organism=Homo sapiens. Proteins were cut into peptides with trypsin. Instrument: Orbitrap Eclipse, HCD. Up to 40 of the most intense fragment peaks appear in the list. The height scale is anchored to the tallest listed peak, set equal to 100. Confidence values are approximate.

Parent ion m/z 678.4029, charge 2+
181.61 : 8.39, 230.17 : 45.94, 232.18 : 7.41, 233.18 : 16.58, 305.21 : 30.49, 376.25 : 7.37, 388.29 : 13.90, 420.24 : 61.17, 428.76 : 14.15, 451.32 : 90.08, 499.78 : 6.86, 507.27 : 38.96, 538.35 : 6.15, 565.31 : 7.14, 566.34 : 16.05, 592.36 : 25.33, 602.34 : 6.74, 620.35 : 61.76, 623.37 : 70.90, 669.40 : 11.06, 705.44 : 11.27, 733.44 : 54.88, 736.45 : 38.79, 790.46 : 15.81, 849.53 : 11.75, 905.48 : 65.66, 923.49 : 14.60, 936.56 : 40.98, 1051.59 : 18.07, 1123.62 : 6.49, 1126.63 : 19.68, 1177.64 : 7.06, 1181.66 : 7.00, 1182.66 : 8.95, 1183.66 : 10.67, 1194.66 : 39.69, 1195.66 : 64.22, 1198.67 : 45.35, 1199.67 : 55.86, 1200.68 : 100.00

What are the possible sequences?
(tmtpro)-DSLLGDK(tmtpro)
Estimated confidence: 90%
Next best: (tmtpro)-DSLIGDK(tmtpro) (prob. 5%)

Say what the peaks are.
451.32 → y1
566.34 → y2
623.37 → y3
736.45 → y4
849.53 → y5
936.56 → y6
420.24 → b1
507.27 → b2
620.35 → b3
733.44 → b4
790.46 → b5
905.48 → b6
602.34 → b3-H2O
592.36 → a3
705.44 → a4
669.40 → precursor-H2O++
305.21 → whole tag

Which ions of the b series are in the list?
b1, b2, b3, b4, b5 and b6.

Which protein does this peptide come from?
DNA replication licensing factor MCM7 (MCM7, P33993), residues 642 to 648; number of other genes with the same peptide: 1.

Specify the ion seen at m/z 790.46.
m/z 790.46, ion b5, the first 5 residues (DSLLG), charge 1+.